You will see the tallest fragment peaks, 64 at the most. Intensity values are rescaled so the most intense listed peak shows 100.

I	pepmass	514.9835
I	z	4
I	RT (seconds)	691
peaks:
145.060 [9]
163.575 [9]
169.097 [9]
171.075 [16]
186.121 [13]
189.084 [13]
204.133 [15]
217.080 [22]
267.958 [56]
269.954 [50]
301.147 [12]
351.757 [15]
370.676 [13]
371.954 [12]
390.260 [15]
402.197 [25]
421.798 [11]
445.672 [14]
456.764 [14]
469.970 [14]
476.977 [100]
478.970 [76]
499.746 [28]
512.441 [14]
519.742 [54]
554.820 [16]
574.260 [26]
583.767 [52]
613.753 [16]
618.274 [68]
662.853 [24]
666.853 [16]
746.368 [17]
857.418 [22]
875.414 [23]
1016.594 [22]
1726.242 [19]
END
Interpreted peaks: y2 +GK (204.133); y3 +D(-h2o) (301.147); y4 +T (402.197); y6 +TD (618.274); y7 +K (746.368); y8 +E (875.414); y9++ +Y (519.742); y11++ +GA (583.767); b2 +KG (186.121); b5 +VC(cam)E (574.260); b2-NH3 (169.097)
Suggested sequence: KGVC(cam)EETSGAYEKTDTD(-h2o)GK [80%]; or KGVC(cam)EETSGAYEKTDT(-h2o)DGK [5%]
Too few site-determining ions to place the modification firmly.
Protein's organism: Homo sapiens
Neutral mass: 2055.905 Da

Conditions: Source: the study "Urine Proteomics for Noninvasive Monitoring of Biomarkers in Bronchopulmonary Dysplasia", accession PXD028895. Material from Homo sapiens was analysed. The sample: material: urine; time: within 72 hours of birth; extract: MStern Blotting tryptic digest. The peptides result from digestion with trypsin. MS instrument: Q Exactive | fragmentation: HCD.